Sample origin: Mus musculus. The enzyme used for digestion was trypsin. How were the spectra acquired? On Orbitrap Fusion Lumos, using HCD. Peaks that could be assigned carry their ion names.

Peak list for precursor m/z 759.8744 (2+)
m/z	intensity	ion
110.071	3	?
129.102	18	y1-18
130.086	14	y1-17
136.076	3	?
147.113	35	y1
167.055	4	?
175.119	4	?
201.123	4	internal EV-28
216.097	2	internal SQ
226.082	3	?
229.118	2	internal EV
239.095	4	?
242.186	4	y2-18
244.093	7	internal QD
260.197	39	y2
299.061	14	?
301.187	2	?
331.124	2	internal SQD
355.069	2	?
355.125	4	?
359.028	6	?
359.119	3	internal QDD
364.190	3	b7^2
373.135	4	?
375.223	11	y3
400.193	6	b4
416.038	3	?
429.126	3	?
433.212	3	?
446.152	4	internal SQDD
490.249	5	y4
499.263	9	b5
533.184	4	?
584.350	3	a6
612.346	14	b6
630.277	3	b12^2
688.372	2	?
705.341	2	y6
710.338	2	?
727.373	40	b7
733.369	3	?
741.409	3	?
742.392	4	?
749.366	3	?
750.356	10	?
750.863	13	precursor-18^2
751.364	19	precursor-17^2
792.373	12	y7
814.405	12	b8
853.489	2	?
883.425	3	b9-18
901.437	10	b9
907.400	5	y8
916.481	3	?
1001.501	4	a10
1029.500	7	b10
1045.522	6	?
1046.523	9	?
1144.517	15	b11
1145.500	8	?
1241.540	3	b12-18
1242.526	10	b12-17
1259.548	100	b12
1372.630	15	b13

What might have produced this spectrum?
RGGEVLDSSQDDIK
Certainty: almost certain, 99%

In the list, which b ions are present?
b4, b5, b6, b7, b8, b9, b10, b11, b12 and b13.

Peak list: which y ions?
y1, y2, y3, y4, y6, y7 and y8.

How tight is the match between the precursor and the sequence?
From the calculated m/z, 759.8734, an error of +1.4 ppm follows.

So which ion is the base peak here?
That peak, m/z 1259.548, is b12: the first 12 residues (RGGEVLDSSQDD), charge 1+.